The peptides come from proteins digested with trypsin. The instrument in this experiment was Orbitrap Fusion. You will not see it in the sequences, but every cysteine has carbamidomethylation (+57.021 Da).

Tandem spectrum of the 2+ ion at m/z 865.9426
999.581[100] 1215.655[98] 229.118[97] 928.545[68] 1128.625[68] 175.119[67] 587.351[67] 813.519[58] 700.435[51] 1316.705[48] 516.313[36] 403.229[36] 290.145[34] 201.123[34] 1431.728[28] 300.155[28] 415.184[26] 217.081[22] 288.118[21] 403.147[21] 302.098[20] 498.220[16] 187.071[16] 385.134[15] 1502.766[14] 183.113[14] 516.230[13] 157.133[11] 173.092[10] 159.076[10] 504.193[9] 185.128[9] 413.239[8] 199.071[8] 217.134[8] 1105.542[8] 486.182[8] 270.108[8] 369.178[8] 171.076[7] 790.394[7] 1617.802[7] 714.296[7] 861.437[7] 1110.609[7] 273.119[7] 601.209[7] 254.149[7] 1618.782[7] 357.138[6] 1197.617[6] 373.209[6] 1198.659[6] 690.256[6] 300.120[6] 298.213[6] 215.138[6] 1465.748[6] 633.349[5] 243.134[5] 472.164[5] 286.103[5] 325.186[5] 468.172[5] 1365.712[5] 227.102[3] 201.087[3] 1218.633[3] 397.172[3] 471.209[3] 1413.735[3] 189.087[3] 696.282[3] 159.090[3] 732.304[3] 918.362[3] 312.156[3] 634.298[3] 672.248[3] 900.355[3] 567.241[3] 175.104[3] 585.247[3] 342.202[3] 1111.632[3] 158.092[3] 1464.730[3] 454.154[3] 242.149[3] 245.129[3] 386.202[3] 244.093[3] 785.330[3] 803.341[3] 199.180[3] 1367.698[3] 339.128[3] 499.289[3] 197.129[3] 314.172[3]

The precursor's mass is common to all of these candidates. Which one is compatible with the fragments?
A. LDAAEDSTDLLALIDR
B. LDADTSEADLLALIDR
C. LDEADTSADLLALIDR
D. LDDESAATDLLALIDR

It's B: LDADTSEADLLALIDR.

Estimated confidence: 99%
Ions assigned:
m/z 157.13: LA-CO internal
m/z 158.09: y1-NH3
m/z 159.08: DA-CO internal
m/z 171.08: TS-H2O internal
m/z 173.09: EA-CO internal
m/z 175.12: y1
m/z 185.13: LA internal
m/z 187.07: DA internal
m/z 189.09: TS internal
m/z 199.07: DT-H2O internal
m/z 201.09: EA internal
m/z 201.12: a2
m/z 217.08: DT internal
m/z 229.12: b2
m/z 270.11: ADT-H2O internal
m/z 273.12: y2-NH3
m/z 288.12: ADT internal
m/z 290.15: y2
m/z 298.21: LLA internal
m/z 300.16: b3
m/z 302.10: DAD internal
m/z 342.20: DLL internal
m/z 386.20: y3-NH3
m/z 397.17: b4-H2O
m/z 403.15: DADT internal
m/z 403.23: y3
m/z 413.24: ADLL internal
m/z 415.18: b4
m/z 498.22: b5-H2O
m/z 499.29: y4-NH3
m/z 516.23: b5
m/z 516.31: y4
m/z 585.25: b6-H2O
m/z 587.35: y5
m/z 700.44: y6
m/z 714.30: b7-H2O
m/z 732.30: b7
m/z 785.33: b8-H2O
m/z 803.34: b8
m/z 813.52: y7
m/z 900.36: b9-H2O
m/z 918.36: b9
m/z 928.55: y8
m/z 999.58: y9
m/z 1110.61: y10-H2O
m/z 1128.63: y10
m/z 1215.66: y11
m/z 1316.71: y12
m/z 1431.73: y13
m/z 1502.77: y14
m/z 1617.80: y15